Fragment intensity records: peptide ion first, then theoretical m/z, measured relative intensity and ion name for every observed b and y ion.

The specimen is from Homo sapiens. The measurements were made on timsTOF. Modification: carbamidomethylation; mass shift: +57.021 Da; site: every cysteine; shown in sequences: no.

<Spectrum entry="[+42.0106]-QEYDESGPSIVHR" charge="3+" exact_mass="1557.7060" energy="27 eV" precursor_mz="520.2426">
<mz_values>300.119 312.178 383.222 411.246 426.738 491.259 524.330 548.773 578.209 611.362 630.304 707.252 708.415 765.437 794.284 852.469 981.511 1096.538</mz_values>
<intensity_values>27 54 51 47 66 70 43 89 38 100 10 29 77 50 56 60 39 21</intensity_values>
<ion>"b2" "y2" "y7++" "y3" "y8++" "y9++" "y4" "y10++" "b4" "y5" "y11++" "b5" "y6" "y7" "b6" "y8" "y9" "y10"</ion>
</Spectrum>

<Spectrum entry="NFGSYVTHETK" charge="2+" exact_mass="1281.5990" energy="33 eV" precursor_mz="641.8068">
<mz_values>262.119 319.140 615.310 668.304 714.378 877.441 964.473 1021.495 1168.563</mz_values>
<intensity_values>78 29 29 100 79 51 25 25 36</intensity_values>
<ion>"b2" "b3" "y5" "b6" "y6" "y7" "y8" "y9" "y10"</ion>
</Spectrum>

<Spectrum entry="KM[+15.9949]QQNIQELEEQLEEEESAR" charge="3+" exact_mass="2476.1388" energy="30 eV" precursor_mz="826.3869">
<mz_values>246.156 333.188 404.196 425.183 444.224 462.231 508.745 532.255 545.754 565.287 591.273 610.276 629.808 646.298 674.797 694.330 720.316 731.339 758.359 759.382 795.860 814.901 849.358 859.889 879.422 887.440 916.431 943.944 962.443 973.453 1008.465 1016.483 1037.482 1072.986 1090.501 1116.502 1129.567 1152.021 1219.544 1258.610 1348.586 1387.652 1590.713</mz_values>
<intensity_values>20 32 17 33 41 14 61 17 26 29 42 36 49 19 34 37 42 36 31 39 29 100 58 28 45 45 21 30 39 43 44 38 37 27 28 31 14 18 17 27 19 3 8</intensity_values>
<ion>"y2" "y3" "b3" "y7++" "b7++" "y4" "b8++" "b4" "y9++" "b9++" "y5" "y10++" "b10++" "b5" "y11++" "b11++" "y6" "y12++" "b12++" "b6" "y13++" "b13++" "y7" "y14++" "b14++" "b7" "y15++" "b15++" "y8" "y16++" "b16++" "b8" "y17++" "b17++" "y9" "b18++" "b9" "b19++" "y10" "b10" "y11" "b11" "y13"</ion>
</Spectrum>

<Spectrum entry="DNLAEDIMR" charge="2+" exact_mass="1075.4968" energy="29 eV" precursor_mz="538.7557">
<mz_values>230.077 306.159 343.161 419.243 534.270 663.313 734.350 847.434</mz_values>
<intensity_values>32 23 40 28 34 100 83 56</intensity_values>
<ion>"b2" "y2" "b3" "y3" "y4" "y5" "y6" "y7"</ion>
</Spectrum>

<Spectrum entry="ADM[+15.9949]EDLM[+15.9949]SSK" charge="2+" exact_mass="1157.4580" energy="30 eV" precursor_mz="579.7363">
<mz_values>334.107 468.212 581.296 696.323 825.366 972.401 1087.428</mz_values>
<intensity_values>53 78 70 67 68 44 100</intensity_values>
<ion>"b3" "y4" "y5" "y6" "y7" "y8" "y9"</ion>
</Spectrum>

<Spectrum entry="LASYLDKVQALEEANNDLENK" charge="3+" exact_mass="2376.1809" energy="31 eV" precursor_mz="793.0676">
<mz_values>390.198 435.224 459.220 503.282 523.741 545.301 548.308 588.262 601.843 618.309 663.335 666.364 680.323 730.885 732.352 766.404 823.425 846.395 890.498 917.432 937.960 971.989 994.502 1018.557 1046.475 1053.521 1059.023 1089.594 1097.037 1132.556 1175.517 1202.678</mz_values>
<intensity_values>45 46 90 44 83 37 40 100 82 47 54 9 62 65 42 55 67 33 37 33 62 56 53 63 31 61 41 27 32 52 8 59</intensity_values>
<ion>"y3" "b4" "y8++" "y4" "y9++" "b10++" "b5" "y10++" "b11++" "y5" "b6" "b12++" "y12++" "b13++" "y6" "b14++" "b15++" "y7" "b8" "y8" "b17++" "y17++" "b18++" "b9" "y9" "y18++" "b19++" "b10" "y19++" "y20++" "y10" "b11"</ion>
</Spectrum>